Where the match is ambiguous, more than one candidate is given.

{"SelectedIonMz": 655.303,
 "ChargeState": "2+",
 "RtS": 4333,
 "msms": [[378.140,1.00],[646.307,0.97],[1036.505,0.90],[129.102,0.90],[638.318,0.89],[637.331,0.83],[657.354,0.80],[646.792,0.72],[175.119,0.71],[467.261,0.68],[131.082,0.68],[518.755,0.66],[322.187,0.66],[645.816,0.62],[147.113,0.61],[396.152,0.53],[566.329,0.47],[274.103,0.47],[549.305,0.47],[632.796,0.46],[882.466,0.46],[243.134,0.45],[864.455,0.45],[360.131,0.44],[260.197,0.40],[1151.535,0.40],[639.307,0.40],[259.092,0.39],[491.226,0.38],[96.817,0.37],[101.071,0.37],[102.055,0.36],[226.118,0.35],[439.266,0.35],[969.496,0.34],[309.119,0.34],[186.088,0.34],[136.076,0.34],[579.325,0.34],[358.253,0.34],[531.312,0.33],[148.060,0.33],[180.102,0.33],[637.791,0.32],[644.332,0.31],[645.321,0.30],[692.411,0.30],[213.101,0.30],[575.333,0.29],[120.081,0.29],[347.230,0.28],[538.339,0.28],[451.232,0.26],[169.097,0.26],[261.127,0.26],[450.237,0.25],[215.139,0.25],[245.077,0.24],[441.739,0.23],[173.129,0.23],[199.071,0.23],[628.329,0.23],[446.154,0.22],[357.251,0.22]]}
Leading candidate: [+57.0215]-TDGDGDIKEFR
Confidence: likely
Competing matches: TD[+57.0215]GDGDIKEFR (long shot)
Neutral mass: 1308.591 Da
Fragment annotation (first sequence): precursor-H2O++ at 646.307, y9 at 1036.505, precursor-NH3++ at 646.792, y1 at 175.119, a1 at 131.082, y9++ at 518.755, y2 at 322.187, b2 at 274.103, y7 at 864.455, y10 at 1151.535, imm. E at 102.055, y4 at 579.325, y5 at 692.411, imm. F at 120.081, y3 at 451.232, b4 at 446.154

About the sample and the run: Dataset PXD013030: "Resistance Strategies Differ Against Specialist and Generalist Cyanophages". Conditions of this sample: organism: Synechococcus; treatment: uninfected. The proteins were cleaved with trypsin. Run on Q Exactive, fragmented with HCD.